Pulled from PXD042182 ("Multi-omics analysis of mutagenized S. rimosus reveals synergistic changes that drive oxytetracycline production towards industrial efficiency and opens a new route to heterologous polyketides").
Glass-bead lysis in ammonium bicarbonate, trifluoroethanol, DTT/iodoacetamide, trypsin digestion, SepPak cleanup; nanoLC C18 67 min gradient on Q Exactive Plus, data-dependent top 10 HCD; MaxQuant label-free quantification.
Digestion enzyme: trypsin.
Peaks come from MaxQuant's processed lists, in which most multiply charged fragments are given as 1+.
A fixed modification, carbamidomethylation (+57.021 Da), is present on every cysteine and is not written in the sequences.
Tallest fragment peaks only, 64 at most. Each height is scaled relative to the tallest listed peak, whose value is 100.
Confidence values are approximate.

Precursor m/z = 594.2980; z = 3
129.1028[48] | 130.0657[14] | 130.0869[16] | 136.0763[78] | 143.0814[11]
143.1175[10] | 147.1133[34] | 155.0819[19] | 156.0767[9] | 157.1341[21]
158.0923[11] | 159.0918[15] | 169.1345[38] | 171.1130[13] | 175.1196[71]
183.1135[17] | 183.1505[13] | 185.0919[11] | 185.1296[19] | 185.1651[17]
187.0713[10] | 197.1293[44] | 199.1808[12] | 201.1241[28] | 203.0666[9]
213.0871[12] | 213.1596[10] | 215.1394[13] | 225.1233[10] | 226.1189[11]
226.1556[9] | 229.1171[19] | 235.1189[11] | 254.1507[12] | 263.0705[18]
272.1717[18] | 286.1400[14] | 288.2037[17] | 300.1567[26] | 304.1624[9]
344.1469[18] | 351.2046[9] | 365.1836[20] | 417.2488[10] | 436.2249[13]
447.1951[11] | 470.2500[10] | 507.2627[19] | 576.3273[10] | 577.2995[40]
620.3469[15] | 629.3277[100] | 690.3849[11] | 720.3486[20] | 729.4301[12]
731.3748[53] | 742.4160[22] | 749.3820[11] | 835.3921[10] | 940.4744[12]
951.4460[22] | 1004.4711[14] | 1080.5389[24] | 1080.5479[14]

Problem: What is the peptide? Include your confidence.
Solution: KN[Deamidated]GLYPGVSDELAASMK, high

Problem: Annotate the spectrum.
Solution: 129.1028: y1-H2O, 130.0869: y1-NH3, 136.0763: imm. Y, 147.1133: y1, 226.1189: b2-H2O, 254.1507: internal-PGV, 286.1400: internal-N[Deamidated]GL, 365.1836: y3, 436.2249: y4, 507.2627: y5, 577.2995: b5, 620.3469: y6, 731.3748: b7, 749.3820: y7, 951.4460: y9

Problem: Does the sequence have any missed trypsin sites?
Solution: 1, C-terminal to K1.

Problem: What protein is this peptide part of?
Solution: Xaa-Pro aminopeptidase (pepPI, A0ABY3Z1R9), residues 21 to 37.

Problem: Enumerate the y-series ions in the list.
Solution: y1, y3, y4, y5, y6, y7 and y9.